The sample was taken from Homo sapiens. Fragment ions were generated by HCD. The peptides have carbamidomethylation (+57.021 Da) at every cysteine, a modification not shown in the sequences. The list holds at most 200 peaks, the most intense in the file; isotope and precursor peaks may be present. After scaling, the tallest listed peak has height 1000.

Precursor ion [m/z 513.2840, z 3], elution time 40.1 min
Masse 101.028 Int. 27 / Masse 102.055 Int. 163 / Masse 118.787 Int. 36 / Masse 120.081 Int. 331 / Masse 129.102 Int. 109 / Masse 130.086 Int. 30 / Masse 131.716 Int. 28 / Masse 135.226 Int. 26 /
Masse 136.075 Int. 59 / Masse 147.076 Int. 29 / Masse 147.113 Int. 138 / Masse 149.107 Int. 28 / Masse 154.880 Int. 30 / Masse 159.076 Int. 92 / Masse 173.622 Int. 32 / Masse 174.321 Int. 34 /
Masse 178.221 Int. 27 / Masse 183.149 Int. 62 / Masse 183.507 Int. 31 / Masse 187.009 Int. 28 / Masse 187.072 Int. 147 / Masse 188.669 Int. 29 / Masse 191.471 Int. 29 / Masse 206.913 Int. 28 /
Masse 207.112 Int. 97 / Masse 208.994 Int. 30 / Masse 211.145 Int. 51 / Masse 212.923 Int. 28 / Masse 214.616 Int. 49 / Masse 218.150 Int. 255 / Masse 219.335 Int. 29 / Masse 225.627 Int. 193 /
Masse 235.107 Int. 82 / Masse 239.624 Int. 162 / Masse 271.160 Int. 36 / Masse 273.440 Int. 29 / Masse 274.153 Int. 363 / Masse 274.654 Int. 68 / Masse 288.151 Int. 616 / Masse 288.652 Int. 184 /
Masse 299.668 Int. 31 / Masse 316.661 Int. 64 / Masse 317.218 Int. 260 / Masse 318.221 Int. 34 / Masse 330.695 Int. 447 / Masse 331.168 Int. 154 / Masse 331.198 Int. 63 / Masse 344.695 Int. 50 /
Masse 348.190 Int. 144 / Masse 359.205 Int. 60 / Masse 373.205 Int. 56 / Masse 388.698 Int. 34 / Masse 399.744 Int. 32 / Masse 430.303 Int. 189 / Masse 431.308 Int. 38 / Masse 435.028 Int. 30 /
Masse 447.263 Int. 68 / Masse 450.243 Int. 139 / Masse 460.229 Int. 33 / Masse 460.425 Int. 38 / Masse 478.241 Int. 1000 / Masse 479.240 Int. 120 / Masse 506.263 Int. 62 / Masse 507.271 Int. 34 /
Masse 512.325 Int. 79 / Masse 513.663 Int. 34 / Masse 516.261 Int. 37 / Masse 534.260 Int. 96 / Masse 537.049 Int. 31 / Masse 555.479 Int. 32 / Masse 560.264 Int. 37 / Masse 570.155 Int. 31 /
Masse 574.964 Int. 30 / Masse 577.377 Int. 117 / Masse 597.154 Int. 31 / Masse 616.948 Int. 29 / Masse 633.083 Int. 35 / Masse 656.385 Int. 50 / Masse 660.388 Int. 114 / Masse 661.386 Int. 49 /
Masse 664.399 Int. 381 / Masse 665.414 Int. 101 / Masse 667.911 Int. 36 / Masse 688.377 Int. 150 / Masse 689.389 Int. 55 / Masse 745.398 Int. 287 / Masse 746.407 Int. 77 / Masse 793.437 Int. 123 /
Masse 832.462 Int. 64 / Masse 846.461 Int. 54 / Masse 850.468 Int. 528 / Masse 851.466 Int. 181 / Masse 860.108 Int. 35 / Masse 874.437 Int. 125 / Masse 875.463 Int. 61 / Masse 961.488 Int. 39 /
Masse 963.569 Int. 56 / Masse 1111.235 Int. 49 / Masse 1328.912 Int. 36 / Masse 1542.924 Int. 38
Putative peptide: SSRFPLGESFLVAK, 99%
Modifications: none
Mass error: +0.1 ppm
Intensity explained: 66%
Cleavages seen: 11 of 13
From protein: Thyroglobulin (TG, P01266)
Residues: 948-961
Taxon: Homo sapiens
Peak labels: immonium E (102.055); immonium F (120.081); y1-H2O (129.102); y1-NH3 (130.086); a2 (147.076); y1 (147.113); internal GE-CO (159.076); internal PL-CO (183.149); internal GE (187.072); internal SF-CO (207.112); internal PL (211.145); y2 (218.150); internal SF (235.107); b4++ (239.624); b5++ (288.151); b5++ isotope (288.652); y3 (317.218); y3 isotope (318.221); b3 (331.168); b6++ (344.695); internal SFL (348.190); b7++ (373.205); y4 (430.303); y4 isotope (431.308); internal SFLV (447.263); a4 (450.243); b4-H2O (460.229); b4 (478.241); b4 isotope (479.240); y5 (577.377); y6 (664.399); b6 (688.377); b7 (745.398); b7 isotope (746.407); y7 (793.437); y8-H2O (832.462); y8 (850.468); y8 isotope (851.466); b8 (874.437)